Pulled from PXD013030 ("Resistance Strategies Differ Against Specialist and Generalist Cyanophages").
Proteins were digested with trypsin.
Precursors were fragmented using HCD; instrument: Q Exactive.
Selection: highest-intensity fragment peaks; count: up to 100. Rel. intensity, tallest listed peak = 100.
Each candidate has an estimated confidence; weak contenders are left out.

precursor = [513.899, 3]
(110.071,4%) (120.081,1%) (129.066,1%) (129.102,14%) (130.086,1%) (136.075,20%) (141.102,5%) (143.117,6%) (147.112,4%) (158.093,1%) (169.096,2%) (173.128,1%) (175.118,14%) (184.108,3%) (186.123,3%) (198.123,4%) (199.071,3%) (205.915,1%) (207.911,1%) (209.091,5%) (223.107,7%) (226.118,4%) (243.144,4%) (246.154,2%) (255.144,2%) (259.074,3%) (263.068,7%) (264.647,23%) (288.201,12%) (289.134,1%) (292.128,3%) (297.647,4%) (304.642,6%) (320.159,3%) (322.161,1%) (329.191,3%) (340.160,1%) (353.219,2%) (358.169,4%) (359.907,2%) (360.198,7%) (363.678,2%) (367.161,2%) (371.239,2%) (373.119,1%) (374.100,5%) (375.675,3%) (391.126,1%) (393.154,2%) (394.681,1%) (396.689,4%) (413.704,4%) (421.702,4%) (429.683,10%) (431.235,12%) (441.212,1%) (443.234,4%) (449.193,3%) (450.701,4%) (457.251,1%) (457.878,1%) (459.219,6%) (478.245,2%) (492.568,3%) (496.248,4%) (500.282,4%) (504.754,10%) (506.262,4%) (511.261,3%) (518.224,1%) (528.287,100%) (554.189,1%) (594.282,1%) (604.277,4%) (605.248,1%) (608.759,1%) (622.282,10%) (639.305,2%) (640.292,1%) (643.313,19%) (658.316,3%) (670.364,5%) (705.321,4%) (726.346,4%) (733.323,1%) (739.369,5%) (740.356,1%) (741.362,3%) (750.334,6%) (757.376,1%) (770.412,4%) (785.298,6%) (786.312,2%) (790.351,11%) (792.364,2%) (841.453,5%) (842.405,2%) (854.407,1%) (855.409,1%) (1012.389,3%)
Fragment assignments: imm. Y = 136.08, internal PA-CO = 141.10, y1-NH3 = 158.09, internal PA = 169.10, y1 = 175.12, b2-NH3 = 226.12, b2 = 243.14, y2 = 246.15, internal M[Oxidation]D = 263.07, y5(2+) = 264.65, internal YQ = 292.13, y6(2+) = 322.16, b3-H2O = 340.16, b3 = 358.17, y3 = 360.20, b6-NH3(2+) = 367.16, b6(2+) = 375.68, internal QM[Oxidation]D = 391.13, y4 = 431.24, b4-H2O = 441.21, b7(2+) = 449.19, y8-H2O(2+) = 450.70, b4 = 459.22, parent-CH4SO(3+) = 492.57, y5-NH3 = 511.26, y5 = 528.29, internal YQM[Oxidation]D = 554.19, a5 = 594.28, b5-H2O = 604.28, b5-NH3 = 605.25, b5 = 622.28, y6 = 643.31, y7-CH4SO = 726.35, b6 = 750.33, y7 = 790.35, y8-CH4SO = 854.41, b8 = 1012.39
Candidates:
* NKDTYQM[Oxidation]DPANAR [0.99]
Share of listed intensity explained: 58% | Bond coverage: 11 of 12 | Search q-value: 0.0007 | Observed mass: 1538.675 Da | Specificity: one end was not made by the enzyme